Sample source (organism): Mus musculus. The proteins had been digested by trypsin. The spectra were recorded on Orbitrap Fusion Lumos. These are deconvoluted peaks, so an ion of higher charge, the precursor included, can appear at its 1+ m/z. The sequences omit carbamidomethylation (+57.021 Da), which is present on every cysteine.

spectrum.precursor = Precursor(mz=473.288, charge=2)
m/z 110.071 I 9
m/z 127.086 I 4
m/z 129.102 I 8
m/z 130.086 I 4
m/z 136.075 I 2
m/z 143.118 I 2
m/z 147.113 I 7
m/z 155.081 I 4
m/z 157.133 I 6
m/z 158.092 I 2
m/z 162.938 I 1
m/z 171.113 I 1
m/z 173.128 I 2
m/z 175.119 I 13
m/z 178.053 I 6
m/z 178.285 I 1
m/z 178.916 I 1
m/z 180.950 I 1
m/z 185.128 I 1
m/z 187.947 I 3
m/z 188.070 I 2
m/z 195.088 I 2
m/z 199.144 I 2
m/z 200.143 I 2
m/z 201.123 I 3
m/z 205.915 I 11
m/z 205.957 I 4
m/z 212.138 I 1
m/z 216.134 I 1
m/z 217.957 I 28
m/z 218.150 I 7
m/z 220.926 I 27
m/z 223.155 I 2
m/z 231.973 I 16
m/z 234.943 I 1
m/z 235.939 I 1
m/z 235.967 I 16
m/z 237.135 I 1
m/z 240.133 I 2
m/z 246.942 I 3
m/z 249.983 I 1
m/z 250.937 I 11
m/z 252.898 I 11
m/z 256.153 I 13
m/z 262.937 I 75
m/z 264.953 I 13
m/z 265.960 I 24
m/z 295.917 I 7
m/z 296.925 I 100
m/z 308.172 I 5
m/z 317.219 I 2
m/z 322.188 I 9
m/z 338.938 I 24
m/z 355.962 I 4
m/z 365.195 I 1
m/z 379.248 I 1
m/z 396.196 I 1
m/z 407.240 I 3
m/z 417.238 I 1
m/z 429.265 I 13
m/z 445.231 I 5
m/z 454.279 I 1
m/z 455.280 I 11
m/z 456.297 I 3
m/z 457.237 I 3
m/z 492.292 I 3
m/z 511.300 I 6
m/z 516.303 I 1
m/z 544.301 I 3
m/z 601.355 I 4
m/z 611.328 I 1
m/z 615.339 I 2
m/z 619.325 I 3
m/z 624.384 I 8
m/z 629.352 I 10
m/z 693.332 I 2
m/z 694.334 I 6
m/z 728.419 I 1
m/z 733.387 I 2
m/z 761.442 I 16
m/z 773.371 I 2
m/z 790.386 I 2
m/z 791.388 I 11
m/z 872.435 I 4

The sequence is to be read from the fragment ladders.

The precursor m/z of 473.288 at charge 2+ translates to a neutral mass of 944.561 Da.

y ions in order from the C-terminus, measured from water plus a proton (19.018):
y1 147.113: +128.095 = K
y2 218.150: +71.037 = A
y3 317.219: +99.069 = V
y4 454.279: +137.060 = H
y5 511.300: +57.021 = G
y6 624.384: +113.084 = L/I
y7 761.442: +137.058 = H
From the last y ion up to MH+: 184.13 = a gap that may be A + L/I (this step gives no order)

b ions read from the N-terminal end; the starting point is a proton (1.007):
b2 185.128: +184.121 = a gap that may be A + L/I (this step gives no order)
b3 322.188: +137.060 = H
b5 492.292: +170.104 = a gap that may be A + V, or G + L/I (this step gives no order)
b6 629.352: +137.060 = H
b7 728.419: +99.067 = V
Delta (MH+ - H2O - last b): 199.14 = a gap that may be A + K (this step gives no order)

These singly charged ions give only part of the sequence: <184.121>HLGHVAK. Read L as L or I.

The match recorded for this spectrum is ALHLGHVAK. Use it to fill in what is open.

184.121 = AL (calculated 184.121)
The peptide's calculated mass is 944.556 Da.

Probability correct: 90%
Peaks accounted for:
mz,ion
147.113,y1 +K
218.150,y2 +A
317.219,y3 +V
454.279,y4 +H
511.300,y5 +G
256.153,y5^2
624.384,y6 +L
761.442,y7 +H
185.128,b2 +AL
322.188,b3 +H
492.292,b5 +LG
629.352,b6 +H
728.419,b7 +V
129.102,y1-H2O
130.086,y1-NH3
201.123,y2-NH3
157.133,a2
601.355,a6
110.071,imm. H